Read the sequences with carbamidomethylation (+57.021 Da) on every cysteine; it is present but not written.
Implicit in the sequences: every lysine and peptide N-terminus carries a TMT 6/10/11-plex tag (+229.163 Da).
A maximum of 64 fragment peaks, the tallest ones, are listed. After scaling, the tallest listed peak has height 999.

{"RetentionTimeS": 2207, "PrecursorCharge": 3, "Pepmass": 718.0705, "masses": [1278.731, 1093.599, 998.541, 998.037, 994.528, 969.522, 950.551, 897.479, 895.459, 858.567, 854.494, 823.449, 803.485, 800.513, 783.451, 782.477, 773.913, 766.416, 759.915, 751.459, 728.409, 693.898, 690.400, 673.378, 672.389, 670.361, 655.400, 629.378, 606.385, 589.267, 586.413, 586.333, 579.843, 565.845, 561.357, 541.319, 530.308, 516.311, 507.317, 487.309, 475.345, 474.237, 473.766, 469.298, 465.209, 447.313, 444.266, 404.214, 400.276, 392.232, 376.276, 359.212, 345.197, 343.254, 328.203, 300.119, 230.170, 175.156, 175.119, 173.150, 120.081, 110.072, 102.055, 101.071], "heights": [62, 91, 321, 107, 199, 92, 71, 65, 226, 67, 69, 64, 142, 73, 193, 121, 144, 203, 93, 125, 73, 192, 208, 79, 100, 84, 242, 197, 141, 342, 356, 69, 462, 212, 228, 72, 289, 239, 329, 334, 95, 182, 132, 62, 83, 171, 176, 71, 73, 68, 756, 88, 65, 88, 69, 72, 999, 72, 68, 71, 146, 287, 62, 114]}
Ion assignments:
230.17 whole tag
376.28 y1
579.84 b6++
589.27 b3
507.32 y2
530.31 b5++
895.46 y5
766.42 y4
994.53 y6
629.38 b7++
693.90 b8++
474.24 b2
773.91 b9++
606.39 y3
473.77 b4++
782.48 y9++
1093.60 y7
359.21 b1
823.45 b10++
102.06 immonium E
Plausible peptides:
1. EDDKLVVECVMK	very high
Mods: only the fixed ones
Formula: C85[13C]12H165N18[15N]3O28S2
Precursor mass error: +0.4 ppm
Bonds covered: 11 of 11
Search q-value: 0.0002

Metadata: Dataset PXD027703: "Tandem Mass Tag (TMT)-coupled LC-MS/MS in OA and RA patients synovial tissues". The biological source of the sample is Homo sapiens. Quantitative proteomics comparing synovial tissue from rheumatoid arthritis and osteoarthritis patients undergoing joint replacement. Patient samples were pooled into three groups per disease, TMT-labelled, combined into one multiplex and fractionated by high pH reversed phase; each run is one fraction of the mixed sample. The sample: run type: fraction series; material: synovial tissue; mixed groups: rheumatoid arthritis pools and osteoarthritis pools; extract: high pH reversed-phase peptide fraction. Enzyme used for proteolysis: trypsin. How were the spectra acquired? On Q Exactive, using HCD.